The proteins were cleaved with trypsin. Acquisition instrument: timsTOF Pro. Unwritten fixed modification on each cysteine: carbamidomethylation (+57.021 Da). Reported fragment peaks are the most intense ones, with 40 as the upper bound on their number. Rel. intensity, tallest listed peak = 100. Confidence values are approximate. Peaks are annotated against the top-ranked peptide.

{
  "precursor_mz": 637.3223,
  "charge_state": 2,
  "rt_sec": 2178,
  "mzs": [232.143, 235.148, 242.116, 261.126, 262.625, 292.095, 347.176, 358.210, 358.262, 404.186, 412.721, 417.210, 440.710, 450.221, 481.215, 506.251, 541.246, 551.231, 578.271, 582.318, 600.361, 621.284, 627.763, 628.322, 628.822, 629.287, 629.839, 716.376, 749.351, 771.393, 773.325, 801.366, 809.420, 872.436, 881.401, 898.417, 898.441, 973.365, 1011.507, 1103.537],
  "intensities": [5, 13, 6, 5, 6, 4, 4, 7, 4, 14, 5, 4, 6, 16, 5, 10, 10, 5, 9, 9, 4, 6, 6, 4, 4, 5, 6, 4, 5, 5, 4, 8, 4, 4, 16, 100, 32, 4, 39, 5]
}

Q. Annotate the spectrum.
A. 232.143: y2, 404.186: y4, 541.246: y5, 801.366: y7, 898.417: y8, 1011.507: y9, 506.251: y9++, 621.284: y6-NH3, 881.401: y8-NH3, 440.710: y8-H2O++, 358.210: b3-H2O, 235.148: a2, 628.322: p-H2O++, 628.822: p-H2O++ 13C

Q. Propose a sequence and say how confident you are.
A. YVLPYPHGDGR [0.99]

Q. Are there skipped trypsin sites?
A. The peptide contains none.

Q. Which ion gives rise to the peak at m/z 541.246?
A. m/z 541.246 corresponds to y5, i.e. the last 5 residues (HGDGR), charge 1+.